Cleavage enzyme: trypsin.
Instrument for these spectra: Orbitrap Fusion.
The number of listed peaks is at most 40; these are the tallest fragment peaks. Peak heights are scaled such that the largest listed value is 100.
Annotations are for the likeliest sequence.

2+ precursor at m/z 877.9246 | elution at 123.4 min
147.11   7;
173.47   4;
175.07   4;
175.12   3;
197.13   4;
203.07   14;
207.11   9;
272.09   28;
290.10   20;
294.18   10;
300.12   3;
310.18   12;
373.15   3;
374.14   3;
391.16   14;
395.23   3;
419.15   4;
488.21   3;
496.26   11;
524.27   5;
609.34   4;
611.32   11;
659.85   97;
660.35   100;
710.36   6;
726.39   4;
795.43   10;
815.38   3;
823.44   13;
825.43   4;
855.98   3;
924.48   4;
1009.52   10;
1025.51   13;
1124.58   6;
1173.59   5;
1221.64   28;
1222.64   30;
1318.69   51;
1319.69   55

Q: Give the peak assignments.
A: y_1 (147.11), a_2 (175.07), int. PV (197.13), b_2 (203.07), b_3-H2O (272.09), b_3 (290.10), int. PPV (294.18), y_2 (310.18), b_4-H2O (419.15), y_3 (496.26), int. PPVTE (524.27), y_4 (609.34), y_9 2+ (611.32), y_10 2+ (659.85), y_10 2+ 13C (660.35), int. PPVTEW (710.36), int. PVTEWL (726.39), y_5 (795.43), y_6 (924.48), y_7 (1025.51), y_8 (1124.58), y_9 (1221.64), y_9 13C (1222.64), y_10 (1318.69), y_10 13C (1319.69)

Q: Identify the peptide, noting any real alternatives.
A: SDSFPPVTEWLWYK [99%]

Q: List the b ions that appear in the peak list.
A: b2 and b3.